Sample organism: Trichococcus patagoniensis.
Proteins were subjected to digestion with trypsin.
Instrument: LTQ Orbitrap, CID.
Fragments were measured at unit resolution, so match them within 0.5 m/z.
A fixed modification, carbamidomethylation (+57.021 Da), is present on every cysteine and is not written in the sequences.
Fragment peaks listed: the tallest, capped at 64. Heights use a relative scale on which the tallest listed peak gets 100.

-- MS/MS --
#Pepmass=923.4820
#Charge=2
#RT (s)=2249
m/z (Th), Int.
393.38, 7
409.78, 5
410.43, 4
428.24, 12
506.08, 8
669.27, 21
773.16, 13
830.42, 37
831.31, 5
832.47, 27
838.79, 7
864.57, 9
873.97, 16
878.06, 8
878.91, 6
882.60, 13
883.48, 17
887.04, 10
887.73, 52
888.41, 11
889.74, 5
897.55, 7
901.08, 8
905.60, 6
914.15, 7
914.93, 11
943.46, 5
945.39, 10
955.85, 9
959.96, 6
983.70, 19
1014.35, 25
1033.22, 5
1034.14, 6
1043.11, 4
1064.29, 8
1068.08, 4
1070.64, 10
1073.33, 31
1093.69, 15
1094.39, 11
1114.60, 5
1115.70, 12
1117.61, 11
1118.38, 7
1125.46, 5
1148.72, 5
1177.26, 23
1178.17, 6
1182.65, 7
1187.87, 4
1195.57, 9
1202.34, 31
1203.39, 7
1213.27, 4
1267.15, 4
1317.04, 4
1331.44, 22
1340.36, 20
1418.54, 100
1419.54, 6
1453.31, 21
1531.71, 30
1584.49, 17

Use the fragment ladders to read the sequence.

Precursor neutral mass is 1844.949 Da (m/z 923.4820, charge state 2+).

Here is the y series, read from the C-terminus and starting from water plus a proton (19.018):
y? 506.08: +487.06 = a gap that this step does not resolve
y? 669.27: +163.19 = Y
y? 945.39: +276.12 = a gap that could be E + F, or E + M(+15.99), or L/I + Y
y? 1073.33: +127.94 = K/Q
y? 1202.34: +129.01 = E
y? 1331.44: +129.10 = E
y? 1418.54: +87.10 = S
y? 1531.71: +113.17 = L/I
Gap between the last y ion and the whole peptide (MH+): 314.25 = a gap that could be K/Q + W

b series, N-terminal end first, starting from the mass of a proton (1.007):
b? 428.24: +427.23 = a gap that this step does not resolve
b? 773.16: +344.92 = a gap that this step does not resolve
b? 901.08: +127.92 = K/Q
b? 1014.35: +113.27 = L/I
b? 1177.26: +162.91 = Y
b? 1340.36: +163.10 = Y
b? 1453.31: +112.95 = L/I
b? 1584.49: +131.18 = M
Interval from the last b ion to the full peptide (MH+ less H2O): 243.46 = a gap that could be D + K/Q, or E + N, or G + W, or R + S

Combined: [gap 314.25]LSEE(K/Q)LYYLM[gap 243.46]. These steps give only the mass of each gap. L = Leu or Ile.

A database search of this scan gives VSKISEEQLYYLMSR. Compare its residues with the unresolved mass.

VSK accounts for the 314.25 gap (calc. 314.195).
SR accounts for the 243.46 gap (calc. 243.133).
Peptide mass: 1844.934 Da (calculated).

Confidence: very strong
Fragment annotation:
| m/z | ion |
|---|---|
| 428.24 | b4 |
| 506.08 | y4 |
| 669.27 | y5 |
| 773.16 | b7 |
| 830.42 | y13^2 |
| 873.97 | y14^2 |
| 901.08 | b8 |
| 945.39 | y7 |
| 1014.35 | b9 |
| 1073.33 | y8 |
| 1177.26 | b10 |
| 1178.17 | b10 isotope |
| 1202.34 | y9 |
| 1203.39 | y9 isotope |
| 1331.44 | y10 |
| 1340.36 | b11 |
| 1418.54 | y11 |
| 1419.54 | y11 isotope |
| 1453.31 | b12 |
| 1531.71 | y12 |
| 1584.49 | b13 |